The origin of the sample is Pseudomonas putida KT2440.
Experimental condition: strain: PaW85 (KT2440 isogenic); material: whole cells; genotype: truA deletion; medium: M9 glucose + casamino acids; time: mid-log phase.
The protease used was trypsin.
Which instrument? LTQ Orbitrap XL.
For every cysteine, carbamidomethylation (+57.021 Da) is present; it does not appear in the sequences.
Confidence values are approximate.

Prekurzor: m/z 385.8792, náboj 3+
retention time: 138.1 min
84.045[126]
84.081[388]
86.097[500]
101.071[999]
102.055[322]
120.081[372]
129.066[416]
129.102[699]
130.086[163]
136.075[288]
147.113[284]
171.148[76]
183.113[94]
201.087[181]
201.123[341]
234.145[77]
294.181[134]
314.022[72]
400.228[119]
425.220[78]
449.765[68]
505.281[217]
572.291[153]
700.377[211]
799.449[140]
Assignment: GAEVVKFMFK
Posterior probability: 0.99
Close rivals: none found
Modifications: none
Theoretical neutral mass: 1154.6158 Da
Mass error: -0.0 ppm
Share of listed intensity explained: 78%
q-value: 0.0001
Protein's organism: Pseudomonas putida
Precursor neutral mass: 1154.616 Da
Residues whose order the peaks leave open: G1-A2
Matched peaks:
84.045[126] imm E-H2O
84.081[388] imm K-NH3
86.097[500] unassigned
101.071[999] a2
102.055[322] imm E
120.081[372] imm F
129.066[416] b2
129.102[699] y1-H2O
130.086[163] y1-NH3
136.075[288] unassigned
147.113[284] y1
171.148[76] unassigned
183.113[94] unassigned
201.087[181] int. AE
201.123[341] unassigned
234.145[77] unassigned
294.181[134] y2
314.022[72] unassigned
400.228[119] y6(2+)
425.220[78] y3
449.765[68] y7(2+)
505.281[217] y8-H2O(2+)
572.291[153] y4
700.377[211] y5
799.449[140] y6